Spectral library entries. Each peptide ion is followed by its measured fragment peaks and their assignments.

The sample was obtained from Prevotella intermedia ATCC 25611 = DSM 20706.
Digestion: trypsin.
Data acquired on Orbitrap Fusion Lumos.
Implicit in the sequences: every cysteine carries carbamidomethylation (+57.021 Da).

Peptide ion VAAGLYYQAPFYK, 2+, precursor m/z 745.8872
m/z: 110.071 Int.: 7, m/z: 120.080 Int.: 10 F immonium, m/z: 129.102 Int.: 15 y1-H2O, m/z: 136.075 Int.: 27 Y immonium, m/z: 143.118 Int.: 29 a2
m/z: 147.113 Int.: 11 y1, m/z: 171.113 Int.: 50 b2, m/z: 175.119 Int.: 5, m/z: 197.128 Int.: 8, m/z: 200.103 Int.: 12 internal-QA
m/z: 239.175 Int.: 7, m/z: 242.150 Int.: 21 b3, m/z: 245.128 Int.: 11 internal-PF, m/z: 285.192 Int.: 15, m/z: 292.129 Int.: 7 internal-YQ
m/z: 292.166 Int.: 5 y2-H2O, m/z: 299.139 Int.: 6, m/z: 299.171 Int.: 16 b4, m/z: 310.176 Int.: 25 y2, m/z: 313.187 Int.: 18 internal-AAGL
m/z: 316.165 Int.: 6 internal-APF, m/z: 334.176 Int.: 6 internal-GLY, m/z: 341.218 Int.: 6, m/z: 363.167 Int.: 7 internal-YQA, m/z: 367.234 Int.: 5
m/z: 384.260 Int.: 13, m/z: 405.213 Int.: 6 internal-AGLY, m/z: 408.192 Int.: 11 internal-PFY, m/z: 448.255 Int.: 5, m/z: 455.193 Int.: 7 internal-YYQ
m/z: 457.244 Int.: 8 y3, m/z: 554.297 Int.: 100 y4, m/z: 625.334 Int.: 38 y5, m/z: 736.369 Int.: 11 y6-NH3, m/z: 753.392 Int.: 16 y6
m/z: 916.455 Int.: 41 y7, m/z: 1079.518 Int.: 44 y8, m/z: 1192.602 Int.: 6 y9, m/z: 1249.623 Int.: 14 y10, m/z: 1320.659 Int.: 11 y11
Probability: 99%

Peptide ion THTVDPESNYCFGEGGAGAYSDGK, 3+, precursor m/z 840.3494
m/z: 110.071 Int.: 19 H immonium, m/z: 118.222 Int.: 13, m/z: 120.080 Int.: 37 F immonium, m/z: 128.405 Int.: 13, m/z: 129.102 Int.: 32 y1-H2O
m/z: 133.042 Int.: 27 C(cam) immonium, m/z: 136.075 Int.: 88 Y immonium, m/z: 140.836 Int.: 13, m/z: 147.112 Int.: 19 y1, m/z: 171.112 Int.: 16
m/z: 184.022 Int.: 16, m/z: 202.082 Int.: 21 internal-SN, m/z: 204.134 Int.: 49 y2, m/z: 222.608 Int.: 15, m/z: 227.102 Int.: 20 internal-PE
m/z: 239.114 Int.: 66 b2, m/z: 262.693 Int.: 17, m/z: 280.111 Int.: 22, m/z: 288.117 Int.: 20, m/z: 302.470 Int.: 19
m/z: 303.201 Int.: 18, m/z: 330.161 Int.: 18, m/z: 338.264 Int.: 19, m/z: 340.161 Int.: 18 b3, m/z: 375.521 Int.: 20
m/z: 395.203 Int.: 38, m/z: 406.193 Int.: 45 y4, m/z: 477.876 Int.: 20, m/z: 554.257 Int.: 100 b5, m/z: 569.256 Int.: 54 y5
m/z: 572.749 Int.: 24 b10(2+), m/z: 697.313 Int.: 46 y7, m/z: 780.356 Int.: 29 b7, m/z: 882.393 Int.: 63 y10, m/z: 981.425 Int.: 55 b9
m/z: 1068.457 Int.: 57 y12, m/z: 1144.497 Int.: 36 b10, m/z: 1215.525 Int.: 31 y13, m/z: 1220.180 Int.: 22, m/z: 1833.854 Int.: 23
Probability: 99%

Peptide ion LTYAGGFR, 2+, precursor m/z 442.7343
m/z: 86.096 Int.: 74 L/I immonium, m/z: 100.111 Int.: 3, m/z: 110.071 Int.: 4, m/z: 112.086 Int.: 3 R-NH3 immonium, m/z: 115.086 Int.: 3
m/z: 120.080 Int.: 10 F immonium, m/z: 125.107 Int.: 7, m/z: 129.102 Int.: 6, m/z: 130.085 Int.: 3, m/z: 136.075 Int.: 79 Y immonium
m/z: 142.122 Int.: 23, m/z: 147.112 Int.: 3, m/z: 152.106 Int.: 10, m/z: 158.092 Int.: 4 y1-NH3, m/z: 169.133 Int.: 9
m/z: 175.118 Int.: 18 y1, m/z: 178.241 Int.: 6, m/z: 187.143 Int.: 43 a2, m/z: 197.128 Int.: 9 b2-H2O, m/z: 207.112 Int.: 11 internal-YA-CO
m/z: 215.138 Int.: 23 b2, m/z: 227.138 Int.: 3, m/z: 235.107 Int.: 6 internal-YA, m/z: 237.122 Int.: 14 internal-TY-CO, m/z: 245.076 Int.: 3
m/z: 247.107 Int.: 5 internal-TY-H2O, m/z: 265.117 Int.: 5 internal-TY, m/z: 305.160 Int.: 9 y2-NH3, m/z: 360.190 Int.: 6 b3-H2O, m/z: 362.181 Int.: 5 y3-NH3
m/z: 379.207 Int.: 4 y3, m/z: 419.203 Int.: 7 y4-NH3, m/z: 436.229 Int.: 43 y4, m/z: 490.241 Int.: 5 y5-NH3, m/z: 507.267 Int.: 70 y5
m/z: 611.259 Int.: 4, m/z: 653.306 Int.: 4 y6-NH3, m/z: 670.330 Int.: 100 y6, m/z: 771.378 Int.: 35 y7, m/z: 781.361 Int.: 8
Probability: 99%